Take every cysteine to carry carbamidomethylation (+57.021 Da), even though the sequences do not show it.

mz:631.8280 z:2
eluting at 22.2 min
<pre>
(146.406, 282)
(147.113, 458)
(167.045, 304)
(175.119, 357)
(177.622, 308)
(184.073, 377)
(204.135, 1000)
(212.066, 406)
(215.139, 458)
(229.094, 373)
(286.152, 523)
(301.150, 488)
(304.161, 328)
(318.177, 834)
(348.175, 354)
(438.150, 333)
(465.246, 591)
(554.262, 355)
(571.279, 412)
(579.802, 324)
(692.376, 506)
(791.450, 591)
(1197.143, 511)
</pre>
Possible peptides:
* NNDKVNIFNGK: secure, 99%
Calculated mass: 1261.6415 Da | Explained intensity: 57% | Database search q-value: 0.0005 | Residues the ladder does not order: D3-K4, N6-I7
Fragment assignments:
ion	m/z
y1	147.113
y2	204.135
b2-NH3	212.066
b2	229.094
y3-NH3	301.150
y3	318.177
y4	465.246
b5-NH3	554.262
b5	571.279
y6	692.376
y7	791.450

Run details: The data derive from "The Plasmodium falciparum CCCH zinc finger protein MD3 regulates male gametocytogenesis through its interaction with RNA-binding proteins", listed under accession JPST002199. Sample conditions: organism: Plasmodium falciparum. Enzyme used for proteolysis: trypsin. Fragment ions were generated by HCD.